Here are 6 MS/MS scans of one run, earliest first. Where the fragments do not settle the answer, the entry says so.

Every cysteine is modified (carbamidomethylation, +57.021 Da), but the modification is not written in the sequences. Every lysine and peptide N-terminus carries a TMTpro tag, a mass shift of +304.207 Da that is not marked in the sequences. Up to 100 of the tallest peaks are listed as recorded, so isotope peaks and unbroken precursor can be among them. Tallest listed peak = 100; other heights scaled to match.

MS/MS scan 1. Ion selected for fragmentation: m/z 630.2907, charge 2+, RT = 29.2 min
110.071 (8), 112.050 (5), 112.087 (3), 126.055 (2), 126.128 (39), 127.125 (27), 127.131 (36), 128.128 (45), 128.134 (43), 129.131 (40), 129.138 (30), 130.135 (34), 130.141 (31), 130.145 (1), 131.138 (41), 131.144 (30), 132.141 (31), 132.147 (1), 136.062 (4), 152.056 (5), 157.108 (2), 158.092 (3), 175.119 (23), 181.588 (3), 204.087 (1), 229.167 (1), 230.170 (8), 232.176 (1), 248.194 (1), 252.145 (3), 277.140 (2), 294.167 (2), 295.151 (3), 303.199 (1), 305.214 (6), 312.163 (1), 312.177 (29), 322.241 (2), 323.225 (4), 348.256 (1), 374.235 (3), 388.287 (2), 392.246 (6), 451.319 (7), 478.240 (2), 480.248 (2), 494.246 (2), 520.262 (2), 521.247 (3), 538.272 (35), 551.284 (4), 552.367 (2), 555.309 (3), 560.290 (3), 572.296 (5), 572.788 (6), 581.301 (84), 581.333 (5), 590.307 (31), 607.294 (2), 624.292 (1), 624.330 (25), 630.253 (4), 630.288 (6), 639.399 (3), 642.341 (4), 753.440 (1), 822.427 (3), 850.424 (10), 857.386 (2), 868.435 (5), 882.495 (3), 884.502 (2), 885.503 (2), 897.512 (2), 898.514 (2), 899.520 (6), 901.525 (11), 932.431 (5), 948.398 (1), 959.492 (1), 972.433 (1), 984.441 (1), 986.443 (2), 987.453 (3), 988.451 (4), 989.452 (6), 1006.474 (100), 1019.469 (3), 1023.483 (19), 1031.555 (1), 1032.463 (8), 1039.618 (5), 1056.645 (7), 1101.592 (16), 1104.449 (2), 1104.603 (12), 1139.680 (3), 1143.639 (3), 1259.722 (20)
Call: SYS[Phospho]PEHR
Conf.: 0.99
Error: +0.0 ppm
Share of listed intensity explained: 64%
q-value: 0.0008
Taxon: Mus musculus
Neutral mass: 1258.567 Da
Explained peaks:
ion	m/z
imm H	110.07
imm R-17	112.09
reporter	126.13
reporter	127.13
reporter	127.13
reporter	128.13
reporter	128.13
reporter	129.13
reporter	129.14
reporter	130.14
reporter	130.14
reporter	130.15
reporter	131.14
reporter	131.14
reporter	132.14
reporter	132.15
y1-18	157.11
y1-17	158.09
y1	175.12
y2-18	294.17
y2-17	295.15
whole tag	305.21
y2	312.18
b1	392.25
b6-98(2+)	494.25
y4-18	520.26
y4-17	521.25
y4	538.27
b2	555.31
prec-98(2+)	581.30
y5-98	607.29
b3-98	624.33
prec(2+)	630.29
b5-98	850.42
b5	948.40

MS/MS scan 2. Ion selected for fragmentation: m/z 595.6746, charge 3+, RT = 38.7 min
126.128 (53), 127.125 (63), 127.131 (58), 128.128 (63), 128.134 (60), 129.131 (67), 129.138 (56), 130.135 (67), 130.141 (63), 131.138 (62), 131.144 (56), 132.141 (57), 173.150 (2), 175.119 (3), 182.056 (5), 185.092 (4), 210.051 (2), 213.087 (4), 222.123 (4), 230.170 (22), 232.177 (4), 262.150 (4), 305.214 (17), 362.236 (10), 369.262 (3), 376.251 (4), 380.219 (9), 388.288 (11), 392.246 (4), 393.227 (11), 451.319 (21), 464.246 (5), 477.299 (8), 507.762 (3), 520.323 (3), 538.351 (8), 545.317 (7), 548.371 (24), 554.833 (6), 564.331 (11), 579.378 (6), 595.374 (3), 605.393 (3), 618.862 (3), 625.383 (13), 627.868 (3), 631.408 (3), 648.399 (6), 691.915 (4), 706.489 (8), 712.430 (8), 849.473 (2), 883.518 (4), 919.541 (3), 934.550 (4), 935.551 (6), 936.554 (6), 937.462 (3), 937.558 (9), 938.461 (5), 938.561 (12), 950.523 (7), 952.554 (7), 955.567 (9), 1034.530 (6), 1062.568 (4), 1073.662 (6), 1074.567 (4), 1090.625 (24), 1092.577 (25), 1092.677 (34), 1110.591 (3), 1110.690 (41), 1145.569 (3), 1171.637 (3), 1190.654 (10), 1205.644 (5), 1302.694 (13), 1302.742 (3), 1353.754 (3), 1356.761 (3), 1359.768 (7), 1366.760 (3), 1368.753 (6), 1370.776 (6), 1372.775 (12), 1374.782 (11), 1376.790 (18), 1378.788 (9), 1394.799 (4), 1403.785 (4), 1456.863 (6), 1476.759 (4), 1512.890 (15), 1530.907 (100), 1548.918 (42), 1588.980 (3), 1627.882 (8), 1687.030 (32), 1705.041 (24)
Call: KTSNS[Phospho]QK
Conf.: 0.90
Error: +0.3 ppm
Share of listed intensity explained: 50%
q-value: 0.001
Taxon: Mus musculus
Neutral mass: 1784.002 Da
Explained peaks:
ion	m/z
reporter	126.13
reporter	127.13
reporter	127.13
reporter	128.13
reporter	128.13
reporter	129.13
reporter	129.14
reporter	130.14
reporter	130.14
reporter	131.14
reporter	131.14
reporter	132.14
whole tag	305.21
b1(2+)	369.26
y1	451.32
b4(2+)	520.32
b5-98(2+)	554.83
y2	579.38
b6-98(2+)	618.86
y3-98	648.40
y5-98	849.47
y6-98	950.52

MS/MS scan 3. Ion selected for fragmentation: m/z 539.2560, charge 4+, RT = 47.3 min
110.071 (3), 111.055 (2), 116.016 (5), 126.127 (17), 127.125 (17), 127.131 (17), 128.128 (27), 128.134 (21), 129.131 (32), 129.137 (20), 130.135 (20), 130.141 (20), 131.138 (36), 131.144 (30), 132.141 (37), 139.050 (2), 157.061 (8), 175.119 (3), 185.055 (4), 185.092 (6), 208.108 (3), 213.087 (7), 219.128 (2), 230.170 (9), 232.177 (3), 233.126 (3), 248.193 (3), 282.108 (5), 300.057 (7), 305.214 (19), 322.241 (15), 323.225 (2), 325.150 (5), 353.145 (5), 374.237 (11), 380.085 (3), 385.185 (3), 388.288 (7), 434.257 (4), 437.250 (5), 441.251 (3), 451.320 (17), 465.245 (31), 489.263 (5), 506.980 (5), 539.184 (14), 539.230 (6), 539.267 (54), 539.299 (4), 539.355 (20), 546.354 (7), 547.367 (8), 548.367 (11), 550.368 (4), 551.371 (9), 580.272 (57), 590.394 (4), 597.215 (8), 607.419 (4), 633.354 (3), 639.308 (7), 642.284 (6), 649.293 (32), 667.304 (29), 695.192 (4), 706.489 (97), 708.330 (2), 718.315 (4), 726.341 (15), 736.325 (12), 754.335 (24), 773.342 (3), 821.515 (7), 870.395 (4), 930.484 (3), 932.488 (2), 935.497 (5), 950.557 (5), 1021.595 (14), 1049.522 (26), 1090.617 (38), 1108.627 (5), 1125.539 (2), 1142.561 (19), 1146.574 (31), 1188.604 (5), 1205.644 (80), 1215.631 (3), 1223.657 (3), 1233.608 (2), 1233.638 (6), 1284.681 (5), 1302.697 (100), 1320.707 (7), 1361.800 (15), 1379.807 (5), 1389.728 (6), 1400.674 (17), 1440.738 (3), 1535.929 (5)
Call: CDSS[Phospho]PDSAEDVRK
Conf.: 0.90
Runners-up: CDSSPDS[Phospho]AEDVRK [0.10]
Error: -0.4 ppm
Share of listed intensity explained: 64%
Taxon: Bos taurus
Neutral mass: 2152.995 Da
Explained peaks (first sequence):
ion	m/z
reporter	126.13
reporter	127.13
reporter	127.13
reporter	128.13
reporter	128.13
reporter	129.13
reporter	129.14
reporter	130.14
reporter	130.14
reporter	131.14
reporter	131.14
reporter	132.14
int PD-28	185.09
int PD	213.09
whole tag	305.21
int S[Phospho]PD	380.09
a1	437.25
y1	451.32
b1	465.25
b2	580.27
y2-17	590.39
y2	607.42
a3	639.31
b3-18	649.29
b3	667.30
y3	706.49
b4-98	736.33
y4	821.52
y5	950.56
y6	1021.60
y7-18	1090.62
y7	1108.63
y8-18	1205.64
y8	1223.66
y9-18	1302.70
y9	1320.71
y10-98	1389.73

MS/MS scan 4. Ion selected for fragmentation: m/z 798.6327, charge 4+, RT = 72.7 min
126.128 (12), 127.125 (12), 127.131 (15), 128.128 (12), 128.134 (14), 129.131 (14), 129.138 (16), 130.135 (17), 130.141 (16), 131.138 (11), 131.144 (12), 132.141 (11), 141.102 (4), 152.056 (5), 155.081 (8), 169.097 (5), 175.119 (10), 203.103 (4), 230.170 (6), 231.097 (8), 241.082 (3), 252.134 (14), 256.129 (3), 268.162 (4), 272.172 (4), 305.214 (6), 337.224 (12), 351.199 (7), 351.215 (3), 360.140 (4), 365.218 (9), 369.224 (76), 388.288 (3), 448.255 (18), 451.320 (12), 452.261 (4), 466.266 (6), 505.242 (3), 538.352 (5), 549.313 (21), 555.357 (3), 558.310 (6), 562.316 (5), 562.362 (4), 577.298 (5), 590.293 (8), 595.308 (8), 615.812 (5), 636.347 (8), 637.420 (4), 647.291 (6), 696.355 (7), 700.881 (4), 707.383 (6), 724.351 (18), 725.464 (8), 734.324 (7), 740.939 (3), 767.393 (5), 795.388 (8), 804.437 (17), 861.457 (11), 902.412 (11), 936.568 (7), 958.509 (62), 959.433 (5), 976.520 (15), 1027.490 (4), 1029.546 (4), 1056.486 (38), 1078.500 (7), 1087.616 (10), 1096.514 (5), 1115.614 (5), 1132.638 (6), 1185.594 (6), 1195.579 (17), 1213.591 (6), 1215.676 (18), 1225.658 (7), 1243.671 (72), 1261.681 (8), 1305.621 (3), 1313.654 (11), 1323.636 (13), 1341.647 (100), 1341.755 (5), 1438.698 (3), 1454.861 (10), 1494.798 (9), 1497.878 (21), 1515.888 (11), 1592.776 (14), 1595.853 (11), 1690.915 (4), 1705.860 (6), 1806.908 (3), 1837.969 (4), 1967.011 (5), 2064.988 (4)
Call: RTPS[Phospho]NSSVQPPGLTEEAPGPASPT[Phospho]PPR
Conf.: 0.85
Runners-up: RTPSNS[Phospho]SVQPPGLTEEAPGPASPT[Phospho]PPR [0.05]; RT[Phospho]PSNSSVQPPGLTEEAPGPASPT[Phospho]PPR [0.05]
Error: -0.2 ppm
Share of listed intensity explained: 74%
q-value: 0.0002
Taxon: Mus musculus
Neutral mass: 3190.502 Da
Explained peaks (first sequence):
ion	m/z
reporter	126.13
reporter	127.13
reporter	127.13
reporter	128.13
reporter	128.13
reporter	129.13
reporter	129.14
reporter	130.14
reporter	130.14
reporter	131.14
reporter	131.14
reporter	132.14
int AP-28	141.10
int PG	155.08
int AP	169.10
y1	175.12
int TE-28	203.10
int TE	231.10
int PPG	252.13
int PAS	256.13
y2	272.17
whole tag	305.21
y3-18	351.22
int TEE	360.14
int PPGL	365.22
y3	369.22
y4-98	452.26
int PPGLT	466.27
b6-18(2+)	505.24
y5-98	549.31
b8-98(2+)	558.31
b2	562.36
int PPGLTE	595.31
y6-98	636.35
y5	647.29
y7-98	707.38
y6	734.32
y8-98	804.44
y9-98	861.46
y8	902.41
y10-98	958.51
y9	959.43
b6	1027.49
y11-98	1029.55
y10	1056.49
b7-18	1096.51
b8-98	1115.61
a8	1185.59
b8-18	1195.58
b8	1213.59
b9-98	1243.67
a9	1313.65
b9-18	1323.64
b9	1341.65
b10	1438.70
b12-98	1494.80
b12	1592.78
b13	1705.86
b14	1806.91
b15-98	1837.97
b16-98	1967.01
b16	2064.99

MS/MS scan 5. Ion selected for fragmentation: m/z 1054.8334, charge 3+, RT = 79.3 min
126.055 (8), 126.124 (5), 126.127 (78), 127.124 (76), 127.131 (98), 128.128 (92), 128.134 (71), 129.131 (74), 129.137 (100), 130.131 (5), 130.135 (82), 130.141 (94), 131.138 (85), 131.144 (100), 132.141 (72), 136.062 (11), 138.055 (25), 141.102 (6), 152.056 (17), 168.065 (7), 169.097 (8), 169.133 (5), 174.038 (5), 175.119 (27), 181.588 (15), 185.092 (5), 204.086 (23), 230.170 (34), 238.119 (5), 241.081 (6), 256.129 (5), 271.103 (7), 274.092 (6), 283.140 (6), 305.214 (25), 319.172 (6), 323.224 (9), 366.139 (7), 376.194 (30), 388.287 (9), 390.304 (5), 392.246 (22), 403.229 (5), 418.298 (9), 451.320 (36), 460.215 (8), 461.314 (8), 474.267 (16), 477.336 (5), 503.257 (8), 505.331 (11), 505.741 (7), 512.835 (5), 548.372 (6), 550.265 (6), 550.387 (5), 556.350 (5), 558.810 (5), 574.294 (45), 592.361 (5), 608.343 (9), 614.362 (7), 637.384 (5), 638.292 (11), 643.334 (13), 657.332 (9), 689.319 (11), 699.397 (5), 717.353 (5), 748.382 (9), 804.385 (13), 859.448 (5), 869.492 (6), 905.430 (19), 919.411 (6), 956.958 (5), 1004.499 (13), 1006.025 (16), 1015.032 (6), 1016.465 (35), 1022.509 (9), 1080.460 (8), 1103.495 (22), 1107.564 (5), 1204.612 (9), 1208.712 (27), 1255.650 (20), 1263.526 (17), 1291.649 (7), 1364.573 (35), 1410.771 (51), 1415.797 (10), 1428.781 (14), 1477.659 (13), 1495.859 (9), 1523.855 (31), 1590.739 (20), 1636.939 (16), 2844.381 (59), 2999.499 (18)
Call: SLSKSDSDLLTCS[Phospho]PTEDATM[Oxidation]GSR
Conf.: 0.35
Runners-up: SLSKSDSDLLT[Phospho]CSPTEDATM[Oxidation]GSR [0.35]; SLSKSDS[Phospho]DLLTCSPTEDATM[Oxidation]GSR [0.15]
Neutral mass: 3161.478 Da
Explained peaks (first sequence):
ion	m/z
reporter	126.12
reporter	126.13
reporter	127.12
reporter	127.13
reporter	128.13
reporter	128.13
reporter	129.13
reporter	129.14
reporter	130.13
reporter	130.14
reporter	130.14
reporter	131.14
reporter	131.14
reporter	132.14
y1	175.12
whole tag	305.21
y3	319.17
b1	392.25
a2	477.34
y5-64	503.26
b2	505.33
b4(2+)	512.84
b5(2+)	556.35
y6-64	574.29
b3	592.36
y6	638.29
y7-64	689.32
b11-18(2+)	869.49
y9-64	919.41
y10-64	1016.47
y10	1080.46
b6-18	1208.71
b8-18	1410.77
b8	1428.78
b9-18	1523.86
b10-18	1636.94

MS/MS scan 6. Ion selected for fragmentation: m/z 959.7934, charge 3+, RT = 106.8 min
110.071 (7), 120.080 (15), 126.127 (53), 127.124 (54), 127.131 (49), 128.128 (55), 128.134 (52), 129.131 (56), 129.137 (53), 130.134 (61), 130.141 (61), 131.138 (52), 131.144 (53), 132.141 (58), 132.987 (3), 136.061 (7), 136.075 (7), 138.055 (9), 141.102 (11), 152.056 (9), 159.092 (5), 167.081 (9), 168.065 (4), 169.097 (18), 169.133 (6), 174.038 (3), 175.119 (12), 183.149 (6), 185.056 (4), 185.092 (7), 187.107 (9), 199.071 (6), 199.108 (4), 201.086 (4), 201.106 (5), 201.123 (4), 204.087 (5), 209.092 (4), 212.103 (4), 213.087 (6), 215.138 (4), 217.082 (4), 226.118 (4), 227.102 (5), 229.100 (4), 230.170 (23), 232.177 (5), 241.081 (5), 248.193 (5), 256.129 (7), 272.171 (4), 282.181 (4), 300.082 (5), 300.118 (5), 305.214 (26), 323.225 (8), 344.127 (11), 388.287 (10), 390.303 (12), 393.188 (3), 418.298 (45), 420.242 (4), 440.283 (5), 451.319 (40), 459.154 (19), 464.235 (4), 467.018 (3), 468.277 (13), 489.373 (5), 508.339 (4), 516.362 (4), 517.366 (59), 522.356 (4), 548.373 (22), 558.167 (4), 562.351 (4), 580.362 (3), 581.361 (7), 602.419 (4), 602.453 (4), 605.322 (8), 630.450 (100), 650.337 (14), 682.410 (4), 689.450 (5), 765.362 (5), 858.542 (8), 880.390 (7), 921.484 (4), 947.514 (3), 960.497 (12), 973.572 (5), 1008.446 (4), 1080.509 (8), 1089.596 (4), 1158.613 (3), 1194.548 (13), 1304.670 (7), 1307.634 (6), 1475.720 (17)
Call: LVLPMDDSEPALNSLDDTRHS[Phospho]PA
Conf.: 0.95
Error: -0.1 ppm
Share of listed intensity explained: 72%
Taxon: Mus musculus
Neutral mass: 2876.358 Da
Explained peaks:
ion	m/z
imm H	110.07
reporter	126.13
reporter	127.12
reporter	127.13
reporter	128.13
reporter	128.13
reporter	129.13
reporter	129.14
reporter	130.13
reporter	130.14
reporter	131.14
reporter	131.14
reporter	132.14
y2-18	169.10
y2	187.11
y3-98	256.13
int PAL	282.18
whole tag	305.21
int PMD	344.13
a1	390.30
y4-98	393.19
b1	418.30
int PMDD	459.15
a2	489.37
b2	517.37
a3	602.45
b3	630.45
y6-98	650.34
y7-98	765.36
b5	858.54
y8-98	880.39
b6	973.57
y10-98	1080.51
y11-98	1194.55
b9	1304.67
y12-98	1307.63
y14-98	1475.72

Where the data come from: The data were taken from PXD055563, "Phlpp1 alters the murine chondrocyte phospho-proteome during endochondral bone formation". The sample under study is from Mus musculus. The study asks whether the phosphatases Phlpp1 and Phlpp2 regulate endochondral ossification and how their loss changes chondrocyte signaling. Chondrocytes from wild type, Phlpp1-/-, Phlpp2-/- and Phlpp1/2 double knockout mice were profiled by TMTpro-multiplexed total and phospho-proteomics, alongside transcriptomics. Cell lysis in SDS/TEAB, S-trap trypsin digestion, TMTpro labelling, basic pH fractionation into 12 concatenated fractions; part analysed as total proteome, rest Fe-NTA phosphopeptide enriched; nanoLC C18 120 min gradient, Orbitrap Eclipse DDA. Recorded for this sample: material: chondrocytes; extract: phosphopeptide enriched (Fe-NTA); fraction: 09. Peptides were generated by digestion with trypsin.